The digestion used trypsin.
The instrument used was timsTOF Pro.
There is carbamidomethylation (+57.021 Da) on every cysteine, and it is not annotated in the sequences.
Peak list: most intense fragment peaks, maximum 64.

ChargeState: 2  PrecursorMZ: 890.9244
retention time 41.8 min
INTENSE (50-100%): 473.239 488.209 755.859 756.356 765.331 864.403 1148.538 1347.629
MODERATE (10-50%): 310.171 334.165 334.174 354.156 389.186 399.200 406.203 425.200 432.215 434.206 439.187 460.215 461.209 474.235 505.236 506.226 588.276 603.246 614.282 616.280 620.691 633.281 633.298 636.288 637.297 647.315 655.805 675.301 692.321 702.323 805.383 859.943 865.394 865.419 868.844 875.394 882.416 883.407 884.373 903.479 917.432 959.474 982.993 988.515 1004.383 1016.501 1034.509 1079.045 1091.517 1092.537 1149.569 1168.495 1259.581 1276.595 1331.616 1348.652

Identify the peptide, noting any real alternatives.
GNVYAQGNLVEYYYK
Confidence in the match: firm, 99%

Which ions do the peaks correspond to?
y2 = 310.171, int. VYA = 334.174, a4 = 406.203, b4 = 434.206, y3 = 473.239, b5-NH3 = 488.209, b5 = 505.236, b6-NH3 = 616.280, b6 = 633.298, y4 = 636.288, y12²⁺ = 755.859, y12²⁺ M+1 = 756.356, y5 = 765.331, y13²⁺ = 805.383, y6 = 864.403, p-NH3²⁺ = 882.416, b9 = 917.432, y7-H2O = 959.474, a10 = 988.515, b10 = 1016.501, y8 = 1091.517, y9 = 1148.538, y10-NH3 = 1259.581, y10 = 1276.595, y11 = 1347.629

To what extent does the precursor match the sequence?
The m/z calculates to 890.9307, so the error is -7.0 ppm.

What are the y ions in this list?
y2, y3, y4, y5, y6, y8, y9, y10, y11, y12 and y13.

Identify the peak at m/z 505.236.
The ion observed at m/z 505.236 is b5. It represents the first 5 residues (GNVYA), charge 1+.

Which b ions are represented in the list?
b4, b5, b6, b9 and b10.